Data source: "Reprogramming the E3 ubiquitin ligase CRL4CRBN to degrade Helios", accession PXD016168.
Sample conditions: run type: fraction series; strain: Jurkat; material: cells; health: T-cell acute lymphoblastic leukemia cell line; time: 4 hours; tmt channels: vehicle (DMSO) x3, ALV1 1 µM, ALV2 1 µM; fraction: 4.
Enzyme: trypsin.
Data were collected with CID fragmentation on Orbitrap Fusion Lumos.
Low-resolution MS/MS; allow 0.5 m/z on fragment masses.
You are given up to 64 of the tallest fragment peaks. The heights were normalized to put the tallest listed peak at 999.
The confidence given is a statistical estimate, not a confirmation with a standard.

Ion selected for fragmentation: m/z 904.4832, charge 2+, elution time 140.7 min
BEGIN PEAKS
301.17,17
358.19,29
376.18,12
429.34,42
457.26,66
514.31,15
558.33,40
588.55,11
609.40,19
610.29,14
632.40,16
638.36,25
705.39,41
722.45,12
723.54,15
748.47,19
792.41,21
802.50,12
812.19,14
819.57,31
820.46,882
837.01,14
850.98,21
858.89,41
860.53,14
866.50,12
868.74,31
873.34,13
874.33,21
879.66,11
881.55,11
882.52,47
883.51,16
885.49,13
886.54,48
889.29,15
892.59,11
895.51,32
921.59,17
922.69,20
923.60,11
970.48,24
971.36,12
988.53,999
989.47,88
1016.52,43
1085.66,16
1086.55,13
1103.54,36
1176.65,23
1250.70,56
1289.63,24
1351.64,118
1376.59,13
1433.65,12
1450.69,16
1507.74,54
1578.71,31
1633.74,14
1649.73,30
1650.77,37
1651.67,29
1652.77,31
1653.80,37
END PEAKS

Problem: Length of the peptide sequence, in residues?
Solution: 15 residues in total.

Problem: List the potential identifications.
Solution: (tmt)-AGVTFDPVC(cam)LSGISR
Confidence: secure, 99%

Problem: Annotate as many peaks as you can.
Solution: a3 (429.34), b3 (457.26), b4 (558.33), y6 (632.40), b5 (705.39), b6 (820.46), y8-NH3 (874.33), p-H2O²⁺ (895.51), y9-H2O (970.48), y9-H2O M+1 (971.36), y9 (988.53), y9 M+1 (989.47), b8 (1016.52), y10 (1103.54), b9 (1176.65), y11 (1250.70), b10 (1289.63), y12 (1351.64), y14 (1507.74)

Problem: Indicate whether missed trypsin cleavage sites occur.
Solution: Missed sites: 0.

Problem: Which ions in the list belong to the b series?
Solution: b3, b4, b5, b6, b8, b9 and b10.

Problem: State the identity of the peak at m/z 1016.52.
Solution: The annotation at m/z 1016.52 is b8, which stands for the first 8 residues (AGVTFDPV), charge 1+.

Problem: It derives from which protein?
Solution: Protein-glucosylgalactosylhydroxylysine glucosidase (PGGHG, Q32M88), residues 607 to 621.